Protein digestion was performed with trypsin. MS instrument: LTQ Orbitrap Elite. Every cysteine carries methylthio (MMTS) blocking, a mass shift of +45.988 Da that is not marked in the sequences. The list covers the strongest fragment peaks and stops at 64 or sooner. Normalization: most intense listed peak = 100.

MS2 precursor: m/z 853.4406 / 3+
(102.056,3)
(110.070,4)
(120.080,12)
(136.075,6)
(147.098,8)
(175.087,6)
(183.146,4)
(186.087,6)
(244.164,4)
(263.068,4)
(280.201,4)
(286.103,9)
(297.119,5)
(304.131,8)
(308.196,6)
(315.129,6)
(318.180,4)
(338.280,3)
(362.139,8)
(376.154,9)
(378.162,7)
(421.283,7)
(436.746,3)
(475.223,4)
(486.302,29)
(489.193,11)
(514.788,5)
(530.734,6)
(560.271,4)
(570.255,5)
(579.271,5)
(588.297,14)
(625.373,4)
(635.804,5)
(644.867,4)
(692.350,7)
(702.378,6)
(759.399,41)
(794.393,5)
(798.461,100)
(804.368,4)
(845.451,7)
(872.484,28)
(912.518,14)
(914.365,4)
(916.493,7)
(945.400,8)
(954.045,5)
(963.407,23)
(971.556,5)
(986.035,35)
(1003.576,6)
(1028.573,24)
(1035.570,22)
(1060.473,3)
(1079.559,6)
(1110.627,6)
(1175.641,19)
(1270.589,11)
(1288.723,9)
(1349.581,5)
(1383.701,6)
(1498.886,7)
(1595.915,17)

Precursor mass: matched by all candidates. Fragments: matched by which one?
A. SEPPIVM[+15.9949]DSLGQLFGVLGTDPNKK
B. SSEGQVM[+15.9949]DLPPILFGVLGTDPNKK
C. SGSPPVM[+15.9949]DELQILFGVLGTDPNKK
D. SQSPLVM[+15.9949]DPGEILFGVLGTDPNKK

SSEGQVM[+15.9949]DLPPILFGVLGTDPNKK, listed as B. In terms of matched b and y ions, the counts are 13 for A, 19 for B, 13 for C and 13 for D.

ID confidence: firm
Peaks accounted for:
  102.056 imm E
  120.080 imm F
  186.087 int GQ
  263.068 int M[+15.9949]D
  286.103 b3-18
  297.119 int EGQ-18
  308.196 int LPP
  315.129 int EGQ
  318.180 int LFG
  362.139 int VM[+15.9949]D
  376.154 int M[+15.9949]DL
  421.283 int LPPI
  436.746 y8(2+)
  475.223 int VM[+15.9949]DL
  486.302 y4
  489.193 b5
  514.788 y10(2+)
  570.255 b6-18
  625.373 int PPILFG
  644.867 y12(2+)
  702.378 y6
  759.399 y7
  798.461 y15(2+)
  872.484 y8
  912.518 y17(2+)
  945.400 b9-18
  963.407 b9
  971.556 y9
  986.035 y18(2+)
  1003.576 y19-64(2+)
  1028.573 y10
  1035.570 y19(2+)
  1175.641 y11
  1270.589 b12
  1288.723 y12
  1595.915 y15